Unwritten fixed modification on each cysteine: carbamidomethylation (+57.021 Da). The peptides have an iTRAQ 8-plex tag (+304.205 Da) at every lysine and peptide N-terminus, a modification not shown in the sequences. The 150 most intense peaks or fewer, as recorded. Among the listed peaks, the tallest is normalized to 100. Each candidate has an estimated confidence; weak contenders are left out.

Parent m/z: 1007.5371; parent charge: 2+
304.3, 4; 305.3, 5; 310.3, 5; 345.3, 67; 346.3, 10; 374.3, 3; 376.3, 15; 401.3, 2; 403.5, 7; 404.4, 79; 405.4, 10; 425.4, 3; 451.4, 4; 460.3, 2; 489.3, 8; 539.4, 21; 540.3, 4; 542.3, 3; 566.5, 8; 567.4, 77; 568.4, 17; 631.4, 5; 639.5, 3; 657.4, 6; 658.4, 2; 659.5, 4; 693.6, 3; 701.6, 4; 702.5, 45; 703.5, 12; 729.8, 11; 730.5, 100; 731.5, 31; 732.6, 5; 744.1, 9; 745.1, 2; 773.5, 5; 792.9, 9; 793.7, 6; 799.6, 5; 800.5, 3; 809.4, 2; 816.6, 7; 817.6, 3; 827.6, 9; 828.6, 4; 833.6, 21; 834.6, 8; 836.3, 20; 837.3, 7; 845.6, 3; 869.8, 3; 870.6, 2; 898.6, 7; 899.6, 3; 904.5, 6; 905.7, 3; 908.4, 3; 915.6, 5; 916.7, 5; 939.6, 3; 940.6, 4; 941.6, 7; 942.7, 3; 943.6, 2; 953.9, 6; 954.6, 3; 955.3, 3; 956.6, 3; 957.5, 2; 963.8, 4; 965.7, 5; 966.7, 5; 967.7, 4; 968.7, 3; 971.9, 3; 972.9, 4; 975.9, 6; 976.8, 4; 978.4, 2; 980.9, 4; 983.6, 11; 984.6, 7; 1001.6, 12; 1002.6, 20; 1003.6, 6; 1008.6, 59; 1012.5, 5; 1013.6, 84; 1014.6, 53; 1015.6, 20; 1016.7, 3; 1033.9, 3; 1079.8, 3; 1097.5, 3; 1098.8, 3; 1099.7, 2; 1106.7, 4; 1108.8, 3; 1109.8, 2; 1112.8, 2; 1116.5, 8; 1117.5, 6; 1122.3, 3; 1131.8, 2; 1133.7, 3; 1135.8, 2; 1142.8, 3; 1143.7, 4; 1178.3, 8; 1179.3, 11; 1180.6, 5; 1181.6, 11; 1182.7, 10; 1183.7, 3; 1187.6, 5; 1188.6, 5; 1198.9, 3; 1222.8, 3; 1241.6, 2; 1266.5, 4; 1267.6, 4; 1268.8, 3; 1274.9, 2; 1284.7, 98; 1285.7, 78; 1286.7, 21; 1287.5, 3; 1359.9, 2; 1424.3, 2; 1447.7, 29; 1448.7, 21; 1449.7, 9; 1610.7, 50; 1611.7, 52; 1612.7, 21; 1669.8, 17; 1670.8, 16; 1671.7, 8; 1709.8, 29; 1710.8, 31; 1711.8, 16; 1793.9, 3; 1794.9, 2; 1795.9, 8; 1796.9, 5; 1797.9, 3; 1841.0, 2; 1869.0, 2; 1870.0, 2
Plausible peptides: {"VYYPADPAPYIDGIR": "strong, 90%"}
Modifications: only the fixed ones
Molecular formula: C88[13C]7H140N21[15N]O26
Bond coverage: 10 of 14
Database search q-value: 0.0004
Precursor neutral mass: 2013.060 Da
Labelled peaks:
ion	m/z
y3	345.3
a1	376.3
b1	404.4
b1 13C	405.4
y4	460.3
a2	539.4
b2	567.4
b2 13C	568.4
a3	702.5
b3	730.5
b3 13C	731.5
a4	799.6
b4-H2O	809.4
y7-NH3	816.6
y7-NH3 13C	817.6
b4	827.6
b4 13C	828.6
y7	833.6
y7 13C	834.6
a5	870.6
b5	898.6
b5 13C	899.6
y8	904.5
y8 13C	905.7
y9-H2O	983.6
y9	1001.6
b6	1013.6
b6 13C	1014.6
b8	1181.6
b8 13C	1182.7
y11	1187.6
y12	1284.7
y12 13C	1285.7
y13	1447.7
y13 13C	1448.7
y14	1610.7
y14 13C	1611.7
b12	1669.8
b12 13C	1670.8

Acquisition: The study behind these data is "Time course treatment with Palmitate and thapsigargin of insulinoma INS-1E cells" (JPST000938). The sample material stems from Rattus rattus. Conditions of this sample: material: INS-1E insulinoma cells; strain: INS-1E. Cleaved with trypsin. The measurements used LTQ Orbitrap Velos as the mass spectrometer and CID for fragmentation. The fragment scans are low resolution (about ±0.5 m/z).